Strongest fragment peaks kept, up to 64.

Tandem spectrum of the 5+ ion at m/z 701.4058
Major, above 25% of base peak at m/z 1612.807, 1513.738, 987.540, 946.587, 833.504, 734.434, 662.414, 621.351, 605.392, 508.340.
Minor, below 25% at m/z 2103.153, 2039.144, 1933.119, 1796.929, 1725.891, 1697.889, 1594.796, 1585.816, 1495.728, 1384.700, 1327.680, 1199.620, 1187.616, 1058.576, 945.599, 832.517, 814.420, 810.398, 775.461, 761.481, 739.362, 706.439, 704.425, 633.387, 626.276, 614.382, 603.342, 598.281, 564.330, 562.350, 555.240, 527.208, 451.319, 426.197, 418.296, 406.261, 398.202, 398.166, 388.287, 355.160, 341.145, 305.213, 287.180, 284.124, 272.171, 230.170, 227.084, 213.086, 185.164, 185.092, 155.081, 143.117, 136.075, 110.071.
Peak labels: 155.08 = internal GP | 185.09 = internal PD-CO | 213.09 = internal PD | 284.12 = internal PDA | 305.21 = whole tag | 341.15 = internal PDQ | 355.16 = internal PDAA | 398.17 = internal PDQG | 406.26 = b1 | 426.20 = internal PDAAA | 451.32 = y1 | 508.34 = y2 | 527.21 = internal PDQGE | 555.24 = internal PDAAAE | 562.35 = internal EK[TMTpro] | 564.33 = b3 | 603.34 = b4-H2O | 605.39 = y3 | 621.35 = b4 | 626.28 = internal PDQGEV | 633.39 = internal AEK[TMTpro] | 662.41 = y4 | 704.43 = internal AAEK[TMTpro] | 706.44 = a5 | 734.43 = b5 | 761.48 = y5 | 832.52 = y6 | 833.50 = b6 | 945.60 = y7 | 946.59 = b7 | 1933.12 = b14
Matches:
1) [TMTpro]-TASGIVIPDAAAEK[TMTpro]PDQGEVLAVGPGK[TMTpro] 0.99
Formula: C137[13C]21H263N33[15N]6O48
Calculated monoisotopic mass: 3501.9864 Da
Bond coverage: 14 of 26
Observed mass: 3501.993 Da
Order not fixed by the main ion series: A2-S3, P8-K14, P15-V20

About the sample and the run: enzyme=trypsin. Acquisition was done on Orbitrap Exploris 480. The software merged each recognised isotope cluster into one peak at charge 1.